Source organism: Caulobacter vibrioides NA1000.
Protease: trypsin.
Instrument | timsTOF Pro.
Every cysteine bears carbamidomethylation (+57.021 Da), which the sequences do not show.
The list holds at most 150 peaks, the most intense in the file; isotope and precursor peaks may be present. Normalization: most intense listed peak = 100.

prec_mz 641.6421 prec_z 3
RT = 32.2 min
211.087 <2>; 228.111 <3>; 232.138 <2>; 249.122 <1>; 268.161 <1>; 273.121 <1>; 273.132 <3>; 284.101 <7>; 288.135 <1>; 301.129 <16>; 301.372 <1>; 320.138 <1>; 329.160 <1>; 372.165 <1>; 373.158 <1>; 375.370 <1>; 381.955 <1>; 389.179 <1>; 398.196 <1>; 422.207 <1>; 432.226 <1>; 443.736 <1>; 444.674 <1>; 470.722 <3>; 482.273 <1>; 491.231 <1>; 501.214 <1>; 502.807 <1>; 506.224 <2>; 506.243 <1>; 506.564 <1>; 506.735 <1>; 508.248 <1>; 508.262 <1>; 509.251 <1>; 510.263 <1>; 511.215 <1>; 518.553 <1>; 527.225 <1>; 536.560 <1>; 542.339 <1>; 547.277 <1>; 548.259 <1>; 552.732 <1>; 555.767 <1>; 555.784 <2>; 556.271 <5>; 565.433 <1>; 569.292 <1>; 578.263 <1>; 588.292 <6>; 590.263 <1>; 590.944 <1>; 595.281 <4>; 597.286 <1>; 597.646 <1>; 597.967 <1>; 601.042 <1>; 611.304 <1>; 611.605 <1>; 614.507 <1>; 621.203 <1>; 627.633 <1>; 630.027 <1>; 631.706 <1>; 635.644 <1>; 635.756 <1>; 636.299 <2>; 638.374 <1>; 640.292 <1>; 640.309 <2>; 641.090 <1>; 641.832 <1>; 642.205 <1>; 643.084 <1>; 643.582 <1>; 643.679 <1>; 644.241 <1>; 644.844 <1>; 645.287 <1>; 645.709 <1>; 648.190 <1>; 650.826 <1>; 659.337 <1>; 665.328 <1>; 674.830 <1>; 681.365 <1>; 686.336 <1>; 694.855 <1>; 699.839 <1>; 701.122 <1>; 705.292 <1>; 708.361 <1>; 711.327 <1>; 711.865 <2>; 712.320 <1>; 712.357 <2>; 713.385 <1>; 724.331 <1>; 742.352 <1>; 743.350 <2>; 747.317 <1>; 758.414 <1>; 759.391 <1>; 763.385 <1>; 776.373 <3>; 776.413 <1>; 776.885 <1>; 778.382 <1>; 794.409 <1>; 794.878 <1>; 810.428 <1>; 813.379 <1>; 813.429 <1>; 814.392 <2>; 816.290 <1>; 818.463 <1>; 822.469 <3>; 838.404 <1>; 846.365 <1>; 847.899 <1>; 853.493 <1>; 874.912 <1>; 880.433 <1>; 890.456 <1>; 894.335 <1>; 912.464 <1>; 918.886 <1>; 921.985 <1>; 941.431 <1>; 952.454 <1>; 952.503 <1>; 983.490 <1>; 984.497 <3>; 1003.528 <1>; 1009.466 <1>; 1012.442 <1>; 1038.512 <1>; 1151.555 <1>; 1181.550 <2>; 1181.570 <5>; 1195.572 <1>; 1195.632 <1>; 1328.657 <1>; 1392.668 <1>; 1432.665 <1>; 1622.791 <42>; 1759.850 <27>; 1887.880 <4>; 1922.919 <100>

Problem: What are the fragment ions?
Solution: 232.138 (y(2) +GR), 508.248 (y(4) +FE), 595.281 (y(5) +S), 742.352 (y(6) +F), 813.379 (y(7) +A), 912.464 (y(8) +V), 983.490 (y(9) +A), 1195.572 (y(11) +PD), 711.865 (y(13)^2 +AR), 776.373 (y(14)^2 +E), 1622.791 (y(15) +A), 1759.850 (y(16) +H), 880.433 (y(16)^2), 301.129 (b(2) +YH), 372.165 (b(3) +A), 501.214 (b(4) +E), 470.722 (b(8)^2), 506.243 (b(9)^2 +A), 555.767 (b(10)^2 +V), 1181.570 (b(11) +A), 1328.657 (b(12) +F), 874.912 (b(16)^2), 491.231 (y(4)-NH3), 578.263 (y(5)-NH3), 724.331 (y(6)-H2O), 398.196 (y(7)-H2O^2), 711.327 (b(6)-NH3), 699.839 (b(13)-NH3^2), 273.132 (a(2)), 635.644 (prec-H2O^3), 1922.919 (prec), 511.215 (internal-FSFE)

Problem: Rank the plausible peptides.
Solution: YHAEARPDAVAFSFEGR (99%)

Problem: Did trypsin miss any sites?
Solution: No.

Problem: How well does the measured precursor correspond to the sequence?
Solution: Calculated m/z 641.6430 implies an error of -1.4 ppm.

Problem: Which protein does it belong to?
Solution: 3-methylmercaptopropionyl-CoA ligase (CCNA_01017, A0A0H3C6Y6), residues 19 to 35.

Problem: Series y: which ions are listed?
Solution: y2, y4, y5, y6, y7, y8, y9, y11, y13, y14, y15 and y16.